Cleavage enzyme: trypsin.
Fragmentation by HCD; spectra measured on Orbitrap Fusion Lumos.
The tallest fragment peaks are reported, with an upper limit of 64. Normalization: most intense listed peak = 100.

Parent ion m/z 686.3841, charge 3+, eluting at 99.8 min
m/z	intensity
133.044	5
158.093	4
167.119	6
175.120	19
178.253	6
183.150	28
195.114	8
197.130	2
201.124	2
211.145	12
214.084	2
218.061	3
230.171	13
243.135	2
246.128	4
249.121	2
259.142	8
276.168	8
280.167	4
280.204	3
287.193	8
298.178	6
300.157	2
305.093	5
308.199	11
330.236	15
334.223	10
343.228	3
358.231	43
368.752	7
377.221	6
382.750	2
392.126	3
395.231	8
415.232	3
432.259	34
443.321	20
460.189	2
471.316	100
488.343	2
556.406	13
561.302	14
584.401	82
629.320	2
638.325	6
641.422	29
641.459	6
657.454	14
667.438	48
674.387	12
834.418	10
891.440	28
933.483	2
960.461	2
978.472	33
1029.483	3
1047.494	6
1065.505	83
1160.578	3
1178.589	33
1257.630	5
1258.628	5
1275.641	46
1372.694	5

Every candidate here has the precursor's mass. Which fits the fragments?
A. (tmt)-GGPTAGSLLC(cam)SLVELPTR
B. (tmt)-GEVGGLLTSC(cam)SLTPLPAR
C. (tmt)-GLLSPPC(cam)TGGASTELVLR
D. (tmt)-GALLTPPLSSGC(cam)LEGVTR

The answer is (tmt)-GALLTPPLSSGC(cam)LEGVTR, option D. Tally of matched b and y ions: 3 for A, 2 for B, 2 for C and 17 for D.

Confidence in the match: 99%
Fragment matches: 471.316 [b3+], 1065.505 [y10+], 584.401 [b4+], 667.438 [b5-H2O+], 1275.641 [y12+], 358.231 [b2+], 432.259 [y4+], 978.472 [y9+], 1178.589 [y11+], 891.440 [y8+], 183.150 [internal-PL-CO], 443.321 [a3+], 175.120 [y1+], 330.236 [a2+], 561.302 [y5+], 230.171 [tag ion], 556.406 [a4+], 211.145 [internal-PL], 674.387 [y6+], 308.199 [internal-PPL], 834.418 [y7+], 195.114 [internal-PP], 287.193 [b1+], 276.168 [y2+], 259.142 [y2-NH3+], 395.231 [internal-PPLS], 298.178 [internal-PLS], 638.325 [y12++], 1047.494 [y10-H2O+], 167.119 [internal-PP-CO], 1258.628 [y12-NH3+], 1372.694 [y13+], 133.044 [immonium C(cam)], 1257.630 [y12-H2O+], 305.093 [internal-SGC(cam)], 280.167 [internal-PLS-H2O], 158.093 [y1-NH3+], 218.061 [internal-GC(cam)], 1160.578 [y11-H2O+], 392.126 [internal-SSGC(cam)], 415.232 [y4-NH3+], 243.135 [internal-LE], 300.157 [internal-LEG], 460.189 [internal-GC(cam)LE], 629.320 [y12-H2O++], 960.461 [y9-H2O+], 201.124 [internal-LS]